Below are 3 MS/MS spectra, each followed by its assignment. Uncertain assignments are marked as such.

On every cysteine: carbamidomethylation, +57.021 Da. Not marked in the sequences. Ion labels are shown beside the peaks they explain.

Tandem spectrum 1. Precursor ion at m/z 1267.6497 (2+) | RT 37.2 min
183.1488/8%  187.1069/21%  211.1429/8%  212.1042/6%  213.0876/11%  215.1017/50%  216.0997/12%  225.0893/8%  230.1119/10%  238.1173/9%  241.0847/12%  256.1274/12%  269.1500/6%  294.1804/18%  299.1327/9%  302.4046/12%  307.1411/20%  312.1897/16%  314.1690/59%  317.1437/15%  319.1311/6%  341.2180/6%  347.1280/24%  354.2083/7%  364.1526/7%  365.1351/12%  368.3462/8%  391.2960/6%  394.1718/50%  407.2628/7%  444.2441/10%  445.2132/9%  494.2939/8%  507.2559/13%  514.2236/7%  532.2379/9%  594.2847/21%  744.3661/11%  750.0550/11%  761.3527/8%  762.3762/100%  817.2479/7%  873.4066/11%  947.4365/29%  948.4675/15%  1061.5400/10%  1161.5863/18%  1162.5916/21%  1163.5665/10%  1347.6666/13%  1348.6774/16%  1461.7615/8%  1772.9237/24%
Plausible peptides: no peptide assigned

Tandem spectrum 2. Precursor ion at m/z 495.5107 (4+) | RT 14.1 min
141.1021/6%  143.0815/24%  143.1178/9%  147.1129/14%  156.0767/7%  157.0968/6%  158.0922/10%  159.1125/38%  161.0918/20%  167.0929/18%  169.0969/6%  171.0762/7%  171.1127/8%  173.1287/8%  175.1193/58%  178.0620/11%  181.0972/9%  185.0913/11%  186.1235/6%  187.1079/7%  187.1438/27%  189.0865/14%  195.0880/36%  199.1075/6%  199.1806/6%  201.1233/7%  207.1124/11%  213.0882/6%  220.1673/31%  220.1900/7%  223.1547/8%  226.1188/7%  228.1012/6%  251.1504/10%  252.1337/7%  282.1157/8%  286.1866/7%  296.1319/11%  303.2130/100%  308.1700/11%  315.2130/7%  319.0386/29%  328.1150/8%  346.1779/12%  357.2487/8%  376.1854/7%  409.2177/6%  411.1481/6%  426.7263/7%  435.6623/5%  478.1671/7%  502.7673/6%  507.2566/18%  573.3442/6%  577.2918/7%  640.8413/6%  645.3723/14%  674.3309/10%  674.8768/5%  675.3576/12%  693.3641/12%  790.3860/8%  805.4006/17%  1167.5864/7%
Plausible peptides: unassigned

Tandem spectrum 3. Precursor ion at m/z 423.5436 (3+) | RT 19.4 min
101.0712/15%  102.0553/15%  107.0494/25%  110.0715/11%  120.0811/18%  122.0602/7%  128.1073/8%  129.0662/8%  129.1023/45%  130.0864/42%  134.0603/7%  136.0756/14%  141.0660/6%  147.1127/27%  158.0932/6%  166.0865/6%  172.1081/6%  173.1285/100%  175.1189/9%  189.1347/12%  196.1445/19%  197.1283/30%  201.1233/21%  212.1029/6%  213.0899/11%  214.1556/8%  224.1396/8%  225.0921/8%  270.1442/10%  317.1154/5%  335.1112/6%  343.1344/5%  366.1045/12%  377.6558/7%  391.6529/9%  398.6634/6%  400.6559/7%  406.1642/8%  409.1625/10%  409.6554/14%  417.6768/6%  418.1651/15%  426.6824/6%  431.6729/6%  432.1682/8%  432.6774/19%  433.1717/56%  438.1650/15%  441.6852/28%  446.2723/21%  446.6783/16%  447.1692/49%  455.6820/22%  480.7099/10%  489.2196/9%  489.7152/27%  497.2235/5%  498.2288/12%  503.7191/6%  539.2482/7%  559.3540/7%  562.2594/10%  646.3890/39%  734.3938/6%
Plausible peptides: not identified

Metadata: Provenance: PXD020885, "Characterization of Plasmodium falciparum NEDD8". The sample under study is from Saccharomyces cerevisiae. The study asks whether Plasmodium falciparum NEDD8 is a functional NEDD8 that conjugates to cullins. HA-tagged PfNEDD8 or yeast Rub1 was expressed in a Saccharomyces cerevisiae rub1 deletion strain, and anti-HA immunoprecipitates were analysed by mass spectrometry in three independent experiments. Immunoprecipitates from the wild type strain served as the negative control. Experimental condition: strain: BY4741; material: anti-HA immunoprecipitate of cell lysate; genotype: rub1 deletion expressing HA-tagged P. falciparum NEDD8; treatment: anti-HA immunoprecipitation; medium: YPD; extract: in-gel tryptic digest. Protease for the digest: trypsin. MS/MS on Q Exactive HF, fragmentation by HCD.